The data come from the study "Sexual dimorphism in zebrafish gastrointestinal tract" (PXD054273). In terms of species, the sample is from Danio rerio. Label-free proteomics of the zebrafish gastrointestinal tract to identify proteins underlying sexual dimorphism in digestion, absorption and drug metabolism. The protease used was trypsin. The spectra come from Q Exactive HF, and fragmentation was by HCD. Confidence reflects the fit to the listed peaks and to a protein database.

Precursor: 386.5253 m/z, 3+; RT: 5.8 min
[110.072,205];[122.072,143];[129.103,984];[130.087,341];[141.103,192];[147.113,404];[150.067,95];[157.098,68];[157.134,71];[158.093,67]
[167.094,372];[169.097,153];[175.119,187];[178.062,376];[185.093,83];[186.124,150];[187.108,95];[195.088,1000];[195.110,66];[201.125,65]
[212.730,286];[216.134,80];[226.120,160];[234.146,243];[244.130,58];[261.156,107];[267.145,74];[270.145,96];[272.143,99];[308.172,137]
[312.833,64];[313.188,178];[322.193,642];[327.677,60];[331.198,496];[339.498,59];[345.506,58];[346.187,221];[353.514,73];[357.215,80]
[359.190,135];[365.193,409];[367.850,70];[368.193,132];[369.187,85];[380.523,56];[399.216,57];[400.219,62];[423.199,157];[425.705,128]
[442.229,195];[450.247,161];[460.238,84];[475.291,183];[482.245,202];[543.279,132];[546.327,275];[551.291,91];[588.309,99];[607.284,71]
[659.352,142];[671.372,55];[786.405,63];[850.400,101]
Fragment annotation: y_1 at 147.113, y_2 at 234.146, y_3 at 331.198, y_4 at 460.238, y_5 at 607.284, y_6++ at 368.193, y_7 at 850.400, y_7++ at 425.705, y_8++ at 482.245, b_2 at 195.088, b_3 at 308.172, b_4 at 423.199, b_5 at 551.291, y_1-H2O at 129.103, y_1-NH3 at 130.087, y_2-H2O at 216.134, y_3-H2O at 313.188, y_3-H2O++ at 157.098, y_4-H2O at 442.229, y_5-CH4SO at 543.279, y_6-CH4SO at 671.372, y_6-H2O++ at 359.190, y_7-CH4SO at 786.405, y_8-CH4SO++ at 450.247, b_5-H2O++ at 267.145, a_2 at 167.094, parent-CH4SO+++ at 365.193, parent-H2O+++ at 380.523, internal PS at 185.093, internal DK at 244.130, internal LDK at 357.215, Imm-H at 110.072
Shortlist:
  GHLDKM[Oxidation]EPSK: 0.99
Elemental formula: C48H80N14O17S
Calculated mass: 1156.5547 Da
Precursor mass error: -0.5 ppm
Matched intensity: 60%
Cleavages seen: 8 of 9
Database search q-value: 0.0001
Protein: ATP synthase subunit alpha (atp5fa1, Q08BA1)
Protein positions: 493-502
Protein's organism: Danio rerio
Stretches of unproven order: G1-H2